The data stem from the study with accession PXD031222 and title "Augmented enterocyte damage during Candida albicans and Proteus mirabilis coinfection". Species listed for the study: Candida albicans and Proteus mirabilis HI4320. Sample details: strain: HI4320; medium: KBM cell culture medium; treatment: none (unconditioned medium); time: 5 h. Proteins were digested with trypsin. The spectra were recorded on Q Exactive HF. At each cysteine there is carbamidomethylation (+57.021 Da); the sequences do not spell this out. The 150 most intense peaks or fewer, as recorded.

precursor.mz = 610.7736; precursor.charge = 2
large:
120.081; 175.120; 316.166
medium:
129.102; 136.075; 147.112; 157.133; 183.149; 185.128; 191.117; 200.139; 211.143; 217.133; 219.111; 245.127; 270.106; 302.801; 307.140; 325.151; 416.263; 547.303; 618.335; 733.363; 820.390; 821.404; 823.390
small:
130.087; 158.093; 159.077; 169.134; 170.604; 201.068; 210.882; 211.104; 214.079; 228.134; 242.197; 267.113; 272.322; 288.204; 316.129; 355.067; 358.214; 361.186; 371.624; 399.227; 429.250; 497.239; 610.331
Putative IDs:
#1 [Gln->pyro-Glu]-QGTMSDAMGALR | 99%
Mods: cyclisation to pyroglutamate on the N-terminus | Mass error: +0.1 ppm | Explained intensity: 26% | Bonds covered: 8 of 11 | From protein: Aspartate--tRNA ligase (aspS, B4ETP3) | Species: Proteus mirabilis
Labelled peaks:
175.120: y1
288.204: y2
416.263: y4
547.303: y5
618.335: y6
733.363: y7
820.390: y8
270.106: b3
158.093: y1-NH3
399.227: y4-NH3